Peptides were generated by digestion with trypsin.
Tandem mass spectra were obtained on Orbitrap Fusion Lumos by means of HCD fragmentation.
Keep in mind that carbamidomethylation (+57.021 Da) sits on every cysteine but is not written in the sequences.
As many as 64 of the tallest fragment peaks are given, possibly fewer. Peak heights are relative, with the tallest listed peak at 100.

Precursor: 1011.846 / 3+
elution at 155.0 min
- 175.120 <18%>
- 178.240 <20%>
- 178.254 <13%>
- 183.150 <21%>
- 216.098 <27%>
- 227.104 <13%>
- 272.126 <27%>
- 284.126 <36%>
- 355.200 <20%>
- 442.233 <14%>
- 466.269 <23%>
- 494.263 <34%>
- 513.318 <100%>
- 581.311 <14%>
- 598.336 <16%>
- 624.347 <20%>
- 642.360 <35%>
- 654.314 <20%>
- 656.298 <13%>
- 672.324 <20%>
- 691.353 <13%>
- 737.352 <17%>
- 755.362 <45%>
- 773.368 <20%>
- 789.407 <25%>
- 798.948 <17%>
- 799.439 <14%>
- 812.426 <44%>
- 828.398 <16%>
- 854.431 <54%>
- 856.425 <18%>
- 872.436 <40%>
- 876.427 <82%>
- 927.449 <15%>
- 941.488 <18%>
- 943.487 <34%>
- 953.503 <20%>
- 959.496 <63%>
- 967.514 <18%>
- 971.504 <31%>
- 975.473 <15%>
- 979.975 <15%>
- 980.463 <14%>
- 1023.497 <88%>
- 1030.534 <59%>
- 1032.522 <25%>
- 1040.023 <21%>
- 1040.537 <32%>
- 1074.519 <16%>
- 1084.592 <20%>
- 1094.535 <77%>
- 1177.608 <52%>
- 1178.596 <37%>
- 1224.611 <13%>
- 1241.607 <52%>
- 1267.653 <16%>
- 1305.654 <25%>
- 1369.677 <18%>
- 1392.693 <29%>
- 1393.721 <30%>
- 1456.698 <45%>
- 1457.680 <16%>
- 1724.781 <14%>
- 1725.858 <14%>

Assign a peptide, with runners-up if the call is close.
VGDVATETVVLPEGPISQFAFSM(ox)EPQLR - very high, 99%

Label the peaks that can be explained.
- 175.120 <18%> [y1]
- 178.240 <20%> [unassigned]
- 178.254 <13%> [unassigned]
- 183.150 <21%> [unassigned]
- 216.098 <27%> [int(SQ)]
- 227.104 <13%> [int(PE)]
- 272.126 <27%> [b3]
- 284.126 <36%> [int(PEG)]
- 355.200 <20%> [int(GPIS)]
- 442.233 <14%> [b5]
- 466.269 <23%> [unassigned]
- 494.263 <34%> [int(PEGPI)]
- 513.318 <100%> [y4]
- 581.311 <14%> [unassigned]
- 598.336 <16%> [unassigned]
- 624.347 <20%> [y5-18]
- 642.360 <35%> [y5]
- 654.314 <20%> [b7-18]
- 656.298 <13%> [unassigned]
- 672.324 <20%> [b7]
- 691.353 <13%> [unassigned]
- 737.352 <17%> [unassigned]
- 755.362 <45%> [b8-18]
- 773.368 <20%> [b8]
- 789.407 <25%> [y6]
- 798.948 <17%> [unassigned]
- 799.439 <14%> [unassigned]
- 812.426 <44%> [y7-64]
- 828.398 <16%> [unassigned]
- 854.431 <54%> [b9-18]
- 856.425 <18%> [unassigned]
- 872.436 <40%> [b9]
- 876.427 <82%> [y7]
- 927.449 <15%> [unassigned]
- 941.488 <18%> [unassigned]
- 943.487 <34%> [y17-64^2+]
- 953.503 <20%> [b10-18]
- 959.496 <63%> [y8-64]
- 967.514 <18%> [unassigned]
- 971.504 <31%> [b10]
- 975.473 <15%> [y17^2+]
- 979.975 <15%> [unassigned]
- 980.463 <14%> [unassigned]
- 1023.497 <88%> [y8]
- 1030.534 <59%> [y9-64]
- 1032.522 <25%> [unassigned]
- 1040.023 <21%> [unassigned]
- 1040.537 <32%> [unassigned]
- 1074.519 <16%> [unassigned]
- 1084.592 <20%> [b11]
- 1094.535 <77%> [y9]
- 1177.608 <52%> [y10-64]
- 1178.596 <37%> [unassigned]
- 1224.611 <13%> [unassigned]
- 1241.607 <52%> [y10]
- 1267.653 <16%> [unassigned]
- 1305.654 <25%> [unassigned]
- 1369.677 <18%> [y11]
- 1392.693 <29%> [y12-64]
- 1393.721 <30%> [unassigned]
- 1456.698 <45%> [y12]
- 1457.680 <16%> [unassigned]
- 1724.781 <14%> [unassigned]
- 1725.858 <14%> [unassigned]

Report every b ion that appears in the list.
b3, b5, b7, b8, b9, b10 and b11.

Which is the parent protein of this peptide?
Ribosome assembly factor mrt4 (CELE_F10E7.5, Q19302), residues 128 to 155.

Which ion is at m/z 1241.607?
mz=1241.607; ion=y10; description=the last 10 residues (FAFSMEPQLR), charge 1+

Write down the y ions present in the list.
y1, y4, y5, y6, y7, y8, y9, y10, y11, y12 and y17.